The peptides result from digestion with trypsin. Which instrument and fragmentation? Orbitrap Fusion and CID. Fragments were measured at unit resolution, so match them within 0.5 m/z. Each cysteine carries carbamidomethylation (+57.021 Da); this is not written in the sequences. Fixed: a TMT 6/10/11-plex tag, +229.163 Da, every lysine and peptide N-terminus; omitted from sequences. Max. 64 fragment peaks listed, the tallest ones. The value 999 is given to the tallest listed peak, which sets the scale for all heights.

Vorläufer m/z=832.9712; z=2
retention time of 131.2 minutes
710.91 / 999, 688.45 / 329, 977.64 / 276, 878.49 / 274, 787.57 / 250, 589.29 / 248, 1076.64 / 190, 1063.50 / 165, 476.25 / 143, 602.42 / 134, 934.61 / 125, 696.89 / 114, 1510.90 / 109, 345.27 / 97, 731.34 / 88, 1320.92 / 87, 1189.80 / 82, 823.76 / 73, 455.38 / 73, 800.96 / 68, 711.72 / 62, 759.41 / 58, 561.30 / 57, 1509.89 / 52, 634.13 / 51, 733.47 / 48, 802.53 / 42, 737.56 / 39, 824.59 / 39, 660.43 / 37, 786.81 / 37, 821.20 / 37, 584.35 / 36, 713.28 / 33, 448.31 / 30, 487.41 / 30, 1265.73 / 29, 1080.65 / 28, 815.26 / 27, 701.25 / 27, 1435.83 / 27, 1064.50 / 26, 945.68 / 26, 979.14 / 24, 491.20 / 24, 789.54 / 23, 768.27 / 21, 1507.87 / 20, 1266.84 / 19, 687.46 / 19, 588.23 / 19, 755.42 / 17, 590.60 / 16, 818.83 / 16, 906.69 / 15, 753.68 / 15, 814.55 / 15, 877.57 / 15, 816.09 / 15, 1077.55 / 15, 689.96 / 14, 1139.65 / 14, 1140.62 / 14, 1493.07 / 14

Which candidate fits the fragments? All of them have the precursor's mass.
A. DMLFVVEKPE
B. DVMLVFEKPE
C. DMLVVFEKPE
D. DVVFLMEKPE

Choose C, DMLVVFEKPE.

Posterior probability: 0.99
Fragment matches: y3 (602.42); y4 (731.34); y5 (878.49); y6 (977.64); y7 (1076.64); y8 (1189.80); y9 (1320.92); b1 (345.27); b2 (476.25); b3 (589.29); b4 (688.45); b5 (787.57); b6 (934.61); b7 (1063.50); b8++ (710.91); y3-H2O (584.35); a2 (448.31); a3 (561.30); a4 (660.43); b7 iso1 (1064.50); y7 iso1 (1077.55)